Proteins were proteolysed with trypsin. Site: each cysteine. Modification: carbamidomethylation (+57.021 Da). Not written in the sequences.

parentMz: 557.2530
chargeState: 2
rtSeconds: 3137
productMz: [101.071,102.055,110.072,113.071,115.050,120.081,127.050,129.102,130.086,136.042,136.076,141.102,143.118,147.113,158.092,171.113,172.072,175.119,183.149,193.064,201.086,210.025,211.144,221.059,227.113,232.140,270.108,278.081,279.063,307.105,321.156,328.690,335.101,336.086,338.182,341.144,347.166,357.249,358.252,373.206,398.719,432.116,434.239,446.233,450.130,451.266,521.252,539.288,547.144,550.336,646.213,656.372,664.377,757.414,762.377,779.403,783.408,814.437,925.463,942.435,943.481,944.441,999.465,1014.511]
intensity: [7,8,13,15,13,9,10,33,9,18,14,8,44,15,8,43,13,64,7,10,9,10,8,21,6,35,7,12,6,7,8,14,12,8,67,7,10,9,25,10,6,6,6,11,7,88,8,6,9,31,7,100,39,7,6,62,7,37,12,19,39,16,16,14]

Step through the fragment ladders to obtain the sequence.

Charge 2+ and m/z 557.2530 put the neutral mass of the precursor at 1112.491 Da.

y ladder as read from the C-terminus, with water plus a proton (19.018) as the base:
y1 175.119: +156.101 = R
y2 338.182: +163.063 = Y
y3 451.266: +113.084 = L/I
y4 550.336: +99.070 = V
y5 664.377: +114.041 = N
y6 779.403: +115.026 = D
y7 942.435: +163.032 = M(+31.99)
y8 999.465: +57.030 = G
Delta (MH+ - last y): 114.03 = a mass that would fit N, or G + G

b ions, from the N-terminus, starting at a proton (1.007):
b ion 115.050: +114.043 = a mass that would fit N, or G + G
b ion 172.072: +57.022 = G
b ion 335.101: +163.029 = M(+31.99)
b ion 450.130: +115.029 = D

Putting the steps together: [114.043 Da]GM[+31.9898]DNVLYR. This is not a full sequence. Any L could be I.

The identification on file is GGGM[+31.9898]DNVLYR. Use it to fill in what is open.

The gap of 114.043 is GG, calculated 114.043.
Total: 1112.492 Da calculated, 1112.491 Da from the precursor.

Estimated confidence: 0.90
What each peak is: 115.050 (b2), 136.076 (imm Y), 158.092 (y1-NH3), 172.072 (b3), 175.119 (y1), 193.064 (int. GM[+31.9898]-CO), 221.059 (int. GM[+31.9898]), 278.081 (int. GGM[+31.9898]), 279.063 (int. M[+31.9898]D), 307.105 (a4), 321.156 (y2-NH3), 335.101 (b4), 336.086 (int. GM[+31.9898]D), 338.182 (y2), 432.116 (b5-H2O), 434.239 (y3-NH3), 450.130 (b5), 451.266 (y3), 547.144 (b6-NH3), 550.336 (y4), 646.213 (b7-NH3), 664.377 (y5), 762.377 (y6-NH3), 779.403 (y6), 942.435 (y7), 999.465 (y8)